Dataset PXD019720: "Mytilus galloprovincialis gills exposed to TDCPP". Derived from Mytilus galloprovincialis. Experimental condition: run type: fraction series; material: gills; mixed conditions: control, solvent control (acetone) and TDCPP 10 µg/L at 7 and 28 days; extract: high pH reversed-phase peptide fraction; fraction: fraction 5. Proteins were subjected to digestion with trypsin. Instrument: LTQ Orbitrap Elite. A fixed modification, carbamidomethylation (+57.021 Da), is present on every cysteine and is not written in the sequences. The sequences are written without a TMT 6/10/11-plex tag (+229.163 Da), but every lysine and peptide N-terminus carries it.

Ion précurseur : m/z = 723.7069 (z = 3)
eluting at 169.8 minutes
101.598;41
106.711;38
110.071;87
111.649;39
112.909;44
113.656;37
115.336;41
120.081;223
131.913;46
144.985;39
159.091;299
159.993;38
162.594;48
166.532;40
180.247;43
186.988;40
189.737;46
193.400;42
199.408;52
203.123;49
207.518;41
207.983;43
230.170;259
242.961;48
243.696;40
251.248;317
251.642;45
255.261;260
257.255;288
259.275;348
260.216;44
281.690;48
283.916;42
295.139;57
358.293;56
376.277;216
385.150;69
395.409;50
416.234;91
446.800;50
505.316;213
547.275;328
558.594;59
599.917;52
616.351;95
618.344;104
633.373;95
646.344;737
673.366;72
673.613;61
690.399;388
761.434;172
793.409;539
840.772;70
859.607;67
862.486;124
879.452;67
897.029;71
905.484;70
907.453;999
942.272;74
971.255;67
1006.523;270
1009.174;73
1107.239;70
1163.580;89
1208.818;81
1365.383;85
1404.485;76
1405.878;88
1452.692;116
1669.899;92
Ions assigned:
  376.277 y1 +K
  505.316 y2 +E
  633.373 y3 +Q
  690.399 y4 +G
  761.434 y5 +A
  862.486 y6 +T
  1163.580 y8 +WD
  416.234 b2 +GE
  547.275 b3 +M
  646.344 b4 +V
  793.409 b5 +F
  907.453 b6 +N
  1006.523 b7 +V
  616.351 y3-NH3
  673.366 y4-NH3
  618.344 a4
  879.452 a6
  120.081 Imm-F
  159.091 Imm-W
  230.170 tag ion
Top hit: GEMVFNVWDTAGQEK
How sure: high
Alternatives: nothing close
Molecular formula: C91[13C]8H151N21[15N]2O29S | Calculated mass: 2168.0978 Da | Precursor mass error: +0.5 ppm | Share of listed intensity explained: 58% | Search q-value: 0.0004 | Protein: GTP-binding nuclear protein (MGAL_10B061230, A0A140H125) | Location: 55-69 | Species: Mytilus galloprovincialis | Residues the ladder does not order: G1-E2, W8-D9